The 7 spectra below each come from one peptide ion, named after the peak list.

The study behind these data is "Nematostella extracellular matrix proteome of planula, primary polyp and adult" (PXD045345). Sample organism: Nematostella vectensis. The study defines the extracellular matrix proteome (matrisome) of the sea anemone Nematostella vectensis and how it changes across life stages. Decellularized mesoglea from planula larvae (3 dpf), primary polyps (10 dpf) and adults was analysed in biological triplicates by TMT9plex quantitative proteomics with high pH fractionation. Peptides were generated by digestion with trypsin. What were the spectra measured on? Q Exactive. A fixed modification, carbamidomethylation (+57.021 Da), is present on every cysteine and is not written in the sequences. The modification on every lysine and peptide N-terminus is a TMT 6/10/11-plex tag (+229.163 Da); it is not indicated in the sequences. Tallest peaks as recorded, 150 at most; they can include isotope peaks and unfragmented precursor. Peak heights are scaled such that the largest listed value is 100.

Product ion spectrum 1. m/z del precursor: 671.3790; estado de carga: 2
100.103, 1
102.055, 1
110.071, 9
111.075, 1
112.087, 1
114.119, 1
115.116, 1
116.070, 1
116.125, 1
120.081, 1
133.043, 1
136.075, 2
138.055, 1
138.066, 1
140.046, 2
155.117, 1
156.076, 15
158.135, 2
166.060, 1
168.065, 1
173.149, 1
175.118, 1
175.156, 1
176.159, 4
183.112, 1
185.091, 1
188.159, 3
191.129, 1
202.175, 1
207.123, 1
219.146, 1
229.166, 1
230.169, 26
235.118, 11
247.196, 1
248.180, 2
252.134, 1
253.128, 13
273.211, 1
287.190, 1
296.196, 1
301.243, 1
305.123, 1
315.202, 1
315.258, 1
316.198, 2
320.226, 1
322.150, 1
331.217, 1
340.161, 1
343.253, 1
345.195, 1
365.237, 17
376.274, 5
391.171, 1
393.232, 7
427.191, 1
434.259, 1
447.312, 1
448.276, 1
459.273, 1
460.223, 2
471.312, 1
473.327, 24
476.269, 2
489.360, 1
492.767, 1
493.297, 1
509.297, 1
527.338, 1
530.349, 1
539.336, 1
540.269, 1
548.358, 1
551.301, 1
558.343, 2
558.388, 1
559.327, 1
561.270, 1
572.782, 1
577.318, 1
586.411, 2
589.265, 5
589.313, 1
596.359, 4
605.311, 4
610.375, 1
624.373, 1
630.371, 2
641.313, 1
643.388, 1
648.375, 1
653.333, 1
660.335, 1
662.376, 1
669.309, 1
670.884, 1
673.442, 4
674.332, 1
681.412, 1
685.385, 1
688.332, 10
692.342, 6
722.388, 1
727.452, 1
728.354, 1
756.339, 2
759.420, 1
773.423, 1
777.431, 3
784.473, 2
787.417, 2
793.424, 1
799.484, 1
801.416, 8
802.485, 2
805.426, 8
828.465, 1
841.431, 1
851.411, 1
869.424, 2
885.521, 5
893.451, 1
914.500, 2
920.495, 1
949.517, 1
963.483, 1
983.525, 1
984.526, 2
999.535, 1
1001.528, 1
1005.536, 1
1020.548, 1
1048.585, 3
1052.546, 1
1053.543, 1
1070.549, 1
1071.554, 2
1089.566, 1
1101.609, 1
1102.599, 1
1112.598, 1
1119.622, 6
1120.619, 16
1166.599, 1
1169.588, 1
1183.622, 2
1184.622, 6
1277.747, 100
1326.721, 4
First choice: YM[Oxidation]ESLPK
Confidence: almost certain, 99%
Theoretical neutral mass: 1340.7416 Da | Mass error: +1.4 ppm | Bond coverage: 6 of 6 | Observed mass: 1340.743 Da | Order not shown by the fragments: none
Peak labels:
imm(E) 102.055
imm(Y) 136.075
intact tag 230.169
a1 365.237
y1 376.274
b1 393.232
y2 473.327
b2-CH4SO 476.269
b2 540.269
y3 586.411
b3-CH4SO 605.311
a3 641.313
precursor-H2O 2+ 662.376
b3 669.309
y4 673.442
b4-CH4SO 692.342
b4 756.339
y5-H2O 784.473
y5 802.485
b5-CH4SO 805.426
a5 841.431
b5-H2O 851.411
b5 869.424
y6-CH4SO 885.521
y6 949.517

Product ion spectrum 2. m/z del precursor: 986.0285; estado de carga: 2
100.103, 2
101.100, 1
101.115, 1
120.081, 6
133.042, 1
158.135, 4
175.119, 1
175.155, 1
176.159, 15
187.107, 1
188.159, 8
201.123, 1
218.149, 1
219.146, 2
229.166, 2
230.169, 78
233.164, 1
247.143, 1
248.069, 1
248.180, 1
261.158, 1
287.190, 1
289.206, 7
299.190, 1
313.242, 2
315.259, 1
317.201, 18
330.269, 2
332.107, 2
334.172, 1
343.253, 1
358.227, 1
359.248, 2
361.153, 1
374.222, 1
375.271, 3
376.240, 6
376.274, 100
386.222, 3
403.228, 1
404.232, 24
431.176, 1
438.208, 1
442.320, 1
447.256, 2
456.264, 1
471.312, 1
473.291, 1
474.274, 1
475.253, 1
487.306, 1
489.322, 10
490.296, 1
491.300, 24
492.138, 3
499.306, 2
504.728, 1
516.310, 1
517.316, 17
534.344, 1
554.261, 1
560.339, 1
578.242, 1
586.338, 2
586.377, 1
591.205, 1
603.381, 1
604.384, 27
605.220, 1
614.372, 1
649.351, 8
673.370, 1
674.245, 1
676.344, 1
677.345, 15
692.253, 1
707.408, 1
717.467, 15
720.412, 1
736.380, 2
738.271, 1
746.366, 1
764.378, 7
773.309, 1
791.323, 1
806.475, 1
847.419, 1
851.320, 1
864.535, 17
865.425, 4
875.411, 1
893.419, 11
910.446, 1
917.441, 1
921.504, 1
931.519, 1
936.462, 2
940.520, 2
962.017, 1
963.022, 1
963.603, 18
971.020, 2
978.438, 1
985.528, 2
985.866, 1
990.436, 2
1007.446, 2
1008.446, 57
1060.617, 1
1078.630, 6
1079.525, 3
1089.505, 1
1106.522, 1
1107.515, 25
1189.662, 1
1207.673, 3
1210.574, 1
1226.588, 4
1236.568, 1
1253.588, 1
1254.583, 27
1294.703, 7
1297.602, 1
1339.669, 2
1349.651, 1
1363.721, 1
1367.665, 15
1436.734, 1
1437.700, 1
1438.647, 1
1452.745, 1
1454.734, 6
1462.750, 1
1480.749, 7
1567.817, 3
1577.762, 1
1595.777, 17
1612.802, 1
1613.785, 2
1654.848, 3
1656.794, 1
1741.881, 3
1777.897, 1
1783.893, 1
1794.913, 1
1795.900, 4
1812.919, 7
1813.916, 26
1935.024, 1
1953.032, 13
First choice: SSLCSEDVFILDK
Confidence: almost certain, 99%
Theoretical neutral mass: 1970.0436 Da | Mass error: -0.6 ppm | Bond coverage: 12 of 12 | Observed mass: 1970.042 Da | Order not shown by the fragments: none
Peak labels:
imm(F) 120.081
imm(C(cam)) 133.042
int. SL 201.123
int. VF-CO 219.146
intact tag 230.169
int. FI-CO 233.164
int. VF 247.143
int. CS 248.069
int. FI 261.158
a1 289.206
b1 317.201
int. SED 332.107
y1-NH3 359.248
int. SLC 361.153
a2 376.240
y1 376.274
b2-H2O 386.222
b2 404.232
int. SEDV 431.176
y2-H2O 473.291
y2-NH3 474.274
int. DVFI 475.253
a3 489.322
y2 491.300
int. CSED 492.138
b3-H2O 499.306
b3 517.316
y3-H2O 586.377
y3 604.384
a4 649.351
b4 677.345
y4 717.467
a5 736.380
b5-H2O 746.366
b5 764.378
y5 864.535
a6 865.425
b6-H2O 875.411
b6 893.419
y6 963.603
b7-H2O 990.436
b7 1008.446
y7-H2O 1060.617
y7 1078.630
a8 1079.525
b8-H2O 1089.505
b8 1107.515
y8-H2O 1189.662
y8 1207.673
a9 1226.588
b9-H2O 1236.568
b9 1254.583
y9 1294.703
a10 1339.669
b10-H2O 1349.651
b10 1367.665
y10-H2O 1436.734
y10-NH3 1437.700
a11 1452.745
y10 1454.734
b11-H2O 1462.750
b11 1480.749
y11 1567.817
b12-H2O 1577.762
b12 1595.777
y12 1654.848

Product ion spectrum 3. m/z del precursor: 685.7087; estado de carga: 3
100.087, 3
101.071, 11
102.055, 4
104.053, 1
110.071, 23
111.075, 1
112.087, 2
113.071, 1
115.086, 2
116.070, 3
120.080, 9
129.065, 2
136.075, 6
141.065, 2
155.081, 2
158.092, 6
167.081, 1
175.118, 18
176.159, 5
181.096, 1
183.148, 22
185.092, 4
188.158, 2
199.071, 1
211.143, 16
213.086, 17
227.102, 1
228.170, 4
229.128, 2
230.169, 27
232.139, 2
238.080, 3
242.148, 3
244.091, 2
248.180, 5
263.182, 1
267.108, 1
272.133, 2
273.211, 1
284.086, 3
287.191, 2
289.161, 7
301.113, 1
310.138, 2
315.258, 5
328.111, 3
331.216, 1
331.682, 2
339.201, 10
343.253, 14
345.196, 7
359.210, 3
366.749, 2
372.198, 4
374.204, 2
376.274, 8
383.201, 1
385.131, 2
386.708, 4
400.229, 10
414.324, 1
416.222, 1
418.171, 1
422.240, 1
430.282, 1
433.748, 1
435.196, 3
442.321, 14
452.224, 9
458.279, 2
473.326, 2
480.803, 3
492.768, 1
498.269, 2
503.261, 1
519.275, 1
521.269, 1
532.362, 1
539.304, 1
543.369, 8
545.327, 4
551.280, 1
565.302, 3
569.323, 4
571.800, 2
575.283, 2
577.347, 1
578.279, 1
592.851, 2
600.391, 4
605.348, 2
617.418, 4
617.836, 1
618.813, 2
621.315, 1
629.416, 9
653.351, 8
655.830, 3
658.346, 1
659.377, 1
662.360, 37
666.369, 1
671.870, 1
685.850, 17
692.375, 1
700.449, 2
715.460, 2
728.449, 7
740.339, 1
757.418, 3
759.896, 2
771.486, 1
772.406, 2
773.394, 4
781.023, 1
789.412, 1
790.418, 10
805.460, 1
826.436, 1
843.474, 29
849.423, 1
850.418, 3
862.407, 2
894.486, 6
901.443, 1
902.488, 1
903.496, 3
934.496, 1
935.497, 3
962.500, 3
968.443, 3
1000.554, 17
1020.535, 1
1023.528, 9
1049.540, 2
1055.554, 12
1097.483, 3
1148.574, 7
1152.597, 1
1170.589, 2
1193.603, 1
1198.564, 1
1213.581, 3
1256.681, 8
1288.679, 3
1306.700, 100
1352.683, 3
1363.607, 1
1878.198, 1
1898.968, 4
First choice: IVTGQDPDPLQPIYGGR
Confidence: almost certain, 99%
Theoretical neutral mass: 2054.0999 Da | Mass error: +2.1 ppm | Bond coverage: 15 of 16 | Observed mass: 2054.104 Da | Order not shown by the fragments: P7-D8
Peak labels:
imm(Q) 101.071
imm(R-NH3) 112.087
imm(Y) 136.075
y1-NH3 158.092
y1 175.118
intact tag 230.169
y2 232.139
y3-NH3 272.133
y3 289.161
int. GQD 301.113
int. PDP 310.138
a1 315.258
int. DPD 328.111
y6 2+ 331.682
int. PLQ 339.201
b1 343.253
int. PIY 374.204
a2 414.324
y4-NH3 435.196
b2 442.321
y4 452.224
b3 543.369
int. PDPLQ 551.280
y5 565.302
b4 600.391
y6 662.360
a5 700.449
b5 728.449
y7-NH3 773.394
y7 790.418
b6 843.474
y8 903.496
y9 1000.554
b8 1055.554
b9 1152.597

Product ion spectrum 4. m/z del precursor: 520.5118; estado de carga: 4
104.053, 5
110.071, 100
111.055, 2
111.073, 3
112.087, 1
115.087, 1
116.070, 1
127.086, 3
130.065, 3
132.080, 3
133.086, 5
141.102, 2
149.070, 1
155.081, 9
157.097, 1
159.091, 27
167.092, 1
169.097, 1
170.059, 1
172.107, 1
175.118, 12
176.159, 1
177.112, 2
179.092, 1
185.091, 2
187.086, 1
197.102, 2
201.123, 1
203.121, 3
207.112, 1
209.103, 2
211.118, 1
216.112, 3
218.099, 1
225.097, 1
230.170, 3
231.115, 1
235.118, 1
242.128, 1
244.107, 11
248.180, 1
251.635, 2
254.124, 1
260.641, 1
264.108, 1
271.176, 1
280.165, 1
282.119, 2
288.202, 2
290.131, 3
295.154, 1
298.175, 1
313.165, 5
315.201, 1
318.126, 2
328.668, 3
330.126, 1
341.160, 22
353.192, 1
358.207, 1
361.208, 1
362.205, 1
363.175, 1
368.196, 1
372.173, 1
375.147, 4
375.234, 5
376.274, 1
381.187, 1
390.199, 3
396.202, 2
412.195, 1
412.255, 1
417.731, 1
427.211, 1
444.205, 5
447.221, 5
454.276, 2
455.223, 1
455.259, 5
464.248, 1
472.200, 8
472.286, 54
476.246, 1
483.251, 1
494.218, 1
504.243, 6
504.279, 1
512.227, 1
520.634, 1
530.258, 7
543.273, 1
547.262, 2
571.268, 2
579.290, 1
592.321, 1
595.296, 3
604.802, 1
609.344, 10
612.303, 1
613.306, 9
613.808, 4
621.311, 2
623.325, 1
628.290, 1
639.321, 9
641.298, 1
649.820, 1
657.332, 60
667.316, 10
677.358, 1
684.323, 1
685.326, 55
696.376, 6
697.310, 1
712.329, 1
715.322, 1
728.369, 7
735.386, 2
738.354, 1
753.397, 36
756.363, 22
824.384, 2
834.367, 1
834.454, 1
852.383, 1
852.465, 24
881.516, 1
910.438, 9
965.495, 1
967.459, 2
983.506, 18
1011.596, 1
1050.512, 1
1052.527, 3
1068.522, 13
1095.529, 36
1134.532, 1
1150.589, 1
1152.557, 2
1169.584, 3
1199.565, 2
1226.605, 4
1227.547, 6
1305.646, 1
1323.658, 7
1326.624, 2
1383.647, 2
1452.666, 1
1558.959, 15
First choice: CGTHAPGWMVGSHPSLR
Confidence: almost certain, 99%
Theoretical neutral mass: 2078.0141 Da | Mass error: +1.9 ppm | Bond coverage: 15 of 16 | Observed mass: 2078.018 Da | Order not shown by the fragments: T3-H4
Peak labels:
imm(M) 104.053
imm(H) 110.071
imm(H) iso1 111.073
imm(R-NH3) 112.087
int. PG-CO 127.086
int. AP-CO 141.102
int. PG 155.081
int. VG 157.097
imm(W) 159.091
int. AP 169.097
y1 175.118
int. PS 185.091
int. SH-CO 197.102
int. SL 201.123
int. MV-CO 203.121
int. HA 209.103
int. GW-CO 216.112
int. SH 225.097
intact tag 230.170
int. MV 231.115
int. HP 235.118
int. GW 244.107
int. GSH-H2O 264.108
y2-NH3 271.176
int. PSL-H2O 280.165
int. GSH 282.119
y2 288.202
int. WM-CO 290.131
int. PSL 298.175
int. WM 318.126
int. PGW 341.160
y3-NH3 358.207
a1 362.205
int. HAPG 363.175
y7-H2O 2+ 368.196
int. GWM 375.147
y3 375.234
int. VGSH 381.187
b1 390.199
int. APGW 412.195
y8-H2O 2+ 417.731
b6 2+ 427.211
b2 447.221
y4-H2O 454.276
y4-NH3 455.259
int. PGWM 472.200
y4 472.286
y9-H2O 2+ 483.251
b3-H2O 530.258
int. PGWMV 571.268
y5-NH3 592.321
y11-H2O 2+ 604.802
y5 609.344
int. PGWMVG 628.290
a4 657.332
b4-H2O 667.316
b4 685.326
y6 696.376
a5 728.369
y7-H2O 735.386
b5-H2O 738.354
y7 753.397
b5 756.363
y8-H2O 834.454
y8 852.465
b7 910.438
y9-H2O 965.495
y9 983.506
y10-NH3 1152.557
y10 1169.584
a9 1199.565
y11 1226.605
b9 1227.547
y12-H2O 1305.646
y12 1323.658
b10 1326.624
b11 1383.647
b12-H2O 1452.666

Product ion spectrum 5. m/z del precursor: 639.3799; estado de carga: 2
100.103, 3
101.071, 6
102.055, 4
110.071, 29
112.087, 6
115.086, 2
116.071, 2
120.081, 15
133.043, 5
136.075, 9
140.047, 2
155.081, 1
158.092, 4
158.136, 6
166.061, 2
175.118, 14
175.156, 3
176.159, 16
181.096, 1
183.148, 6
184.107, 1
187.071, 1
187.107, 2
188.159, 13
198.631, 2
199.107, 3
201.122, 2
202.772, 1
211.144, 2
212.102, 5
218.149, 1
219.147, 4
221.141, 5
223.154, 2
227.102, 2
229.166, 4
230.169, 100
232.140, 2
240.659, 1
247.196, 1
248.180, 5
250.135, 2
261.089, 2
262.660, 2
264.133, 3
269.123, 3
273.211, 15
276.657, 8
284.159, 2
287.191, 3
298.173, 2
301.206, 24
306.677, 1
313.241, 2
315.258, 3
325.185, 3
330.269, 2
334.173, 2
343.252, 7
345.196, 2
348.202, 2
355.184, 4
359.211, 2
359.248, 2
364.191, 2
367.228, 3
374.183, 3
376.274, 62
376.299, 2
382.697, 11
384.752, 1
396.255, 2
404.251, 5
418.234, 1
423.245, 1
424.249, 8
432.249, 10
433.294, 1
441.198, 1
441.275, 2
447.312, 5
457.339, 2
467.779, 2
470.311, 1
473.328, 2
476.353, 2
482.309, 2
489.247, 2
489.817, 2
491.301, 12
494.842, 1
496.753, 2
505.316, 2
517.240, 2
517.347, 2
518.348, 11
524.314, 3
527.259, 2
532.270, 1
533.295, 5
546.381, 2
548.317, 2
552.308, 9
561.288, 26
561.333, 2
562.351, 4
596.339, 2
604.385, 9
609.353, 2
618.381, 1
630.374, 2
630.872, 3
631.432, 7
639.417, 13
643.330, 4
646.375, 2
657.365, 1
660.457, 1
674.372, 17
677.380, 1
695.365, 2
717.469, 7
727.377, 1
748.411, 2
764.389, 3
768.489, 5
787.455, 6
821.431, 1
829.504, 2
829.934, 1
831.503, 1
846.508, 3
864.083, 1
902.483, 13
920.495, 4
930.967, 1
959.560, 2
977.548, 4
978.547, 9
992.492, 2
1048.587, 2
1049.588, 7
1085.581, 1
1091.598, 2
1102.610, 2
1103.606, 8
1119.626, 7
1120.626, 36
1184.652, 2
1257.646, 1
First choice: AMELIDK
Confidence: almost certain, 99%
Theoretical neutral mass: 1276.7467 Da | Mass error: -1.1 ppm | Bond coverage: 6 of 6 | Observed mass: 1276.745 Da | Order not shown by the fragments: none
Peak labels:
imm(E) 102.055
intact tag 230.169
a1 273.211
b1 301.206
y1-NH3 359.248
y1 376.274
a2 404.251
b2 432.249
y2 491.301
a3 533.295
b3 561.288
y3 604.385
precursor-H2O 2+ 630.374
a4 646.375
b4 674.372
y4 717.469
b5 787.455
y5 846.508
b6 902.483
y6 977.548

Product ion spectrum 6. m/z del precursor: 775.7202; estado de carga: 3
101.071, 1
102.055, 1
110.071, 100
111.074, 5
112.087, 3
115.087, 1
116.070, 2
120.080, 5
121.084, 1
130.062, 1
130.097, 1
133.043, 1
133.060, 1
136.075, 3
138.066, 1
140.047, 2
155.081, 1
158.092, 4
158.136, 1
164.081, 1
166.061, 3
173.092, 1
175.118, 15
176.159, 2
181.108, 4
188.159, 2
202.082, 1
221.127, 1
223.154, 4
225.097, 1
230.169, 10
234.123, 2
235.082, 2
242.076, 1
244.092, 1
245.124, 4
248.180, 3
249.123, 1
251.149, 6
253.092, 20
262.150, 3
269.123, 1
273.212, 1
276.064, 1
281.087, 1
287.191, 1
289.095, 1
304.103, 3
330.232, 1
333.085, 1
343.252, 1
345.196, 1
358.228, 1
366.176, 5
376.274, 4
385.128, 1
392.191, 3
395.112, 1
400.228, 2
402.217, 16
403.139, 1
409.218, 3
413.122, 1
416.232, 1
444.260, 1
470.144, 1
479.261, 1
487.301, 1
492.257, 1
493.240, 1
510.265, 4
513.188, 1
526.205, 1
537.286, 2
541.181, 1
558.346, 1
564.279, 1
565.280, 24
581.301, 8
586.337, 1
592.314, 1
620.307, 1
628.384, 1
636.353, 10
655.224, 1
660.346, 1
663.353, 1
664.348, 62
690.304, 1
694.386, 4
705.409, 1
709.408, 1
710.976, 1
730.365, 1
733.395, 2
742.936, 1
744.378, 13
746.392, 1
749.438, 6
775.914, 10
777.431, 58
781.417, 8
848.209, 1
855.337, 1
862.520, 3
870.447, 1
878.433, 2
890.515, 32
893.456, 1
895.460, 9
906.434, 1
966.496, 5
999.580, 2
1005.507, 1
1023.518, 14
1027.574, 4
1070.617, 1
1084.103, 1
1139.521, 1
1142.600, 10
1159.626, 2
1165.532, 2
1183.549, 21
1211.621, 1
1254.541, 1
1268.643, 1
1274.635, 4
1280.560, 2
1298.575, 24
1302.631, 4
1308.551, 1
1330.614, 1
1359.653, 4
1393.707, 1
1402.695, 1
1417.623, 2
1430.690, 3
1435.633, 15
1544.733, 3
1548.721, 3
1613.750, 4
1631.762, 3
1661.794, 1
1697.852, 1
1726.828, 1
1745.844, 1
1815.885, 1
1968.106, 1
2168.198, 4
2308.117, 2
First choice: GDYVILHDCGANSLATFSR
Confidence: almost certain, 99%
Theoretical neutral mass: 2324.1422 Da | Mass error: -1.5 ppm | Bond coverage: 18 of 18 | Observed mass: 2324.139 Da | Order not shown by the fragments: none
Peak labels:
imm(H) 110.071
imm(H) iso1 111.074
imm(R-NH3) 112.087
imm(F) 120.080
imm(F) iso1 121.084
imm(C(cam)) 133.043
imm(Y) 136.075
int. AT-H2O 155.081
y1-NH3 158.092
int. AT 173.092
y1 175.118
int. NS 202.082
int. TF-CO 221.127
int. LH-CO 223.154
int. HD-CO 225.097
intact tag 230.169
y2-NH3 245.124
int. TF 249.123
int. LH 251.149
int. HD 253.092
y2 262.150
int. DC 276.064
b1 287.191
int. CGA 289.095
int. DCG 333.085
int. LHD 366.176
y3-NH3 392.191
b2 402.217
int. CGAN 403.139
y3 409.218
int. HDC 413.122
int. HDCG 470.144
int. ILHD 479.261
y4-H2O 492.257
y4-NH3 493.240
y4 510.265
int. LHDC 526.205
a3 537.286
y5-NH3 564.279
b3 565.280
y5 581.301
a4 636.353
b4 664.348
y6 694.386
a5 749.438
b5 777.431
y7 781.417
a6 862.520
y8-NH3 878.433
b6 890.515
y8 895.460
y9 966.496
a7 999.580
y10-H2O 1005.507
y10 1023.518
b7 1027.574
b8 1142.600
y11-H2O 1165.532
y11 1183.549
a9 1274.635
y12-H2O 1280.560
y12 1298.575
b9 1302.631
b10 1359.653
a11 1402.695
y13-H2O 1417.623
b11 1430.690
y13 1435.633
b12 1544.733
y14 1548.721
b13-H2O 1613.750
b13 1631.762
y15 1661.794
b14-H2O 1726.828
b15 1815.885

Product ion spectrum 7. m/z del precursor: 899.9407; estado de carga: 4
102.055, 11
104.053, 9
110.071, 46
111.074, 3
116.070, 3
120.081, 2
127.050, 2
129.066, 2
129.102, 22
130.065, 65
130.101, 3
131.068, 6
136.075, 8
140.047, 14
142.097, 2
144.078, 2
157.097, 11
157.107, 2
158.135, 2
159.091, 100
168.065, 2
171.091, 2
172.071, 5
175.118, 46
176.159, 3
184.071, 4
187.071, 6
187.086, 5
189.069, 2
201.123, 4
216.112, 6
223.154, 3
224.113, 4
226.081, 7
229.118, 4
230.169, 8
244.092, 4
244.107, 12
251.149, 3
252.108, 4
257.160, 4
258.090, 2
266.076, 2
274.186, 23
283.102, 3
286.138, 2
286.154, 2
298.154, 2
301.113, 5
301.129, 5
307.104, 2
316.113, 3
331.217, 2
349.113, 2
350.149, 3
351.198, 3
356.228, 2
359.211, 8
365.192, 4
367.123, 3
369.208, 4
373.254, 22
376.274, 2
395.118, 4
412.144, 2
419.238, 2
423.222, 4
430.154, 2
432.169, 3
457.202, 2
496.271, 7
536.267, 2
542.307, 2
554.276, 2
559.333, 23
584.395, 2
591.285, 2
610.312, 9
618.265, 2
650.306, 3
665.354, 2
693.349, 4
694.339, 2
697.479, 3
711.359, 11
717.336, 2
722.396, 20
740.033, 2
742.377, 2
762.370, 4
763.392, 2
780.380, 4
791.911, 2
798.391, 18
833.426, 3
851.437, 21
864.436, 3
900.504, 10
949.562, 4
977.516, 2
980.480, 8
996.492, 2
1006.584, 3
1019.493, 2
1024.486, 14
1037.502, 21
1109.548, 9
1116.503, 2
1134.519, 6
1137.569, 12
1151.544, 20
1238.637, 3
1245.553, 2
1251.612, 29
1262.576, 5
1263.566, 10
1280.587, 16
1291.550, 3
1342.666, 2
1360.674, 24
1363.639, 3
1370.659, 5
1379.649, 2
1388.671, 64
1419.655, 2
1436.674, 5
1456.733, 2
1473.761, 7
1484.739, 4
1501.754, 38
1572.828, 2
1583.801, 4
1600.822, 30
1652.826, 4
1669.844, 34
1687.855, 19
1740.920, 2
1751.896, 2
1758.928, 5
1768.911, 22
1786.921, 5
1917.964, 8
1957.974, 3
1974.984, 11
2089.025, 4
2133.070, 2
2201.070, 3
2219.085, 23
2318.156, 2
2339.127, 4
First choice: EHNTSPEINHIVSVMGWGVENGEEYWVVR
Confidence: almost certain, 99%
Theoretical neutral mass: 3595.7357 Da | Mass error: -0.6 ppm | Bond coverage: 27 of 28 | Observed mass: 3595.734 Da | Order not shown by the fragments: P6-E7
Peak labels:
imm(E) 102.055
imm(M) 104.053
imm(H) 110.071
imm(H) iso1 111.074
int. GV-CO 129.102
imm(Y) 136.075
int. GV 157.097
y1-H2O 157.107
imm(W) 159.091
int. NG 172.071
y1 175.118
int. GE 187.071
int. MG 189.069
int. VE-CO 201.123
int. GW-CO 216.112
int. HI-CO 223.154
int. HN-CO 224.113
int. EN-H2O 226.081
int. VE 229.118
intact tag 230.169
int. EN 244.092
int. GW 244.107
int. HI 251.149
int. HN 252.108
y2-NH3 257.160
y2 274.186
int. ENG-H2O 283.102
int. TSP 286.138
int. WV 286.154
int. ENG 301.113
int. GWG 301.129
int. GEE 316.113
a1 331.217
int. YW 350.149
y3-NH3 356.228
b1 359.211
int. INH 365.192
y3 373.254
int. ENGE 430.154
int. MGWG 432.169
b2 496.271
y4-NH3 542.307
y4 559.333
int. PEINH 591.285
b3 610.312
b4-H2O 693.349
b4-NH3 694.339
b4 711.359
y5 722.396
b18 3+ 740.033
b11-H2O 2+ 742.377
b5-H2O 780.380
b12-H2O 2+ 791.911
b5 798.391
y6-H2O 833.426
y6 851.437
y7 980.480
a7 996.492
y8-H2O 1019.493
b7 1024.486
y8 1037.502
b18 2+ 1109.548
y9-NH3 1134.519
b8 1137.569
y9 1151.544
b9 1251.612
y10-H2O 1262.576
y10-NH3 1263.566
y10 1280.587
a10 1360.674
b10-H2O 1370.659
y11 1379.649
b10 1388.671
y12-NH3 1419.655
y12 1436.674
a11 1473.761
b11-NH3 1484.739
b11 1501.754
a12 1572.828
b12-NH3 1583.801
b12 1600.822
b13-H2O 1669.844
b13 1687.855
a14 1758.928
b14-H2O 1768.911
b14 1786.921
b15 1917.964
b16-NH3 1957.974
b16 1974.984
b18-NH3 2201.070